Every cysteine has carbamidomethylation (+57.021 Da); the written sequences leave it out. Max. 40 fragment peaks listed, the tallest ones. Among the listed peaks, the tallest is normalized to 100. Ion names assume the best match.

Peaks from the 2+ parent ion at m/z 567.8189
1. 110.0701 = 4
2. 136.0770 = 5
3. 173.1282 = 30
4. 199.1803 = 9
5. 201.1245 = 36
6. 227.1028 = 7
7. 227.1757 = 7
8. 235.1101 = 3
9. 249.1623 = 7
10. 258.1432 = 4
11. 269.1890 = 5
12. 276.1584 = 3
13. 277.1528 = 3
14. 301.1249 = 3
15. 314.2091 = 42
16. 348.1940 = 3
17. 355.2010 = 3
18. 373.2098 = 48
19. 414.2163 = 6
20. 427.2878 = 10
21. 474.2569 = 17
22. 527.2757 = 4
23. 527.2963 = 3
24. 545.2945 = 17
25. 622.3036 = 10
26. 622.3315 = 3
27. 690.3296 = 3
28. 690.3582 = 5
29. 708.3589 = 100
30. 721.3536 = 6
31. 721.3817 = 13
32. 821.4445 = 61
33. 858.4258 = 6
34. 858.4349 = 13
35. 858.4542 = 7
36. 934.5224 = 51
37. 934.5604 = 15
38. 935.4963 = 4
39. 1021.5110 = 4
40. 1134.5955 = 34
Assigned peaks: y2 +EK 276.1584, y3 +P 373.2098, y4 +T 474.2569, y5 +A 545.2945, y6 +Y 708.3589, y7 +I 821.4445, y8 +L 934.5224, b2 +SL 201.1245, b3 +L 314.2091, y2-H2O 258.1432, y3-H2O 355.2010, a2 173.1282, int LL-CO 199.1803, int PE 227.1028, int LL 227.1757, int YA 235.1101, int IYA 348.1940, imm Y 136.0770
Putative peptide: SLLIYATPEK, 0.90
Molecular formula: C53H87N11O16
Precursor mass error: -8.8 ppm
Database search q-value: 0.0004
Precursor neutral mass: 1133.623 Da
Order not shown by the fragments: S1-L2, E9-K10

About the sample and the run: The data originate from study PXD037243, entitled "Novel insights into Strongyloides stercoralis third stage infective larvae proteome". The sample was obtained from Strongyloides stercoralis. Sample details: material: infective third-stage larvae (iL3); time: 3 days agar plate culture; extract: RapiGest SF in TEAB lysate, tryptic digest. Proteolysis: trypsin. Note that the instrument was TripleTOF 5600.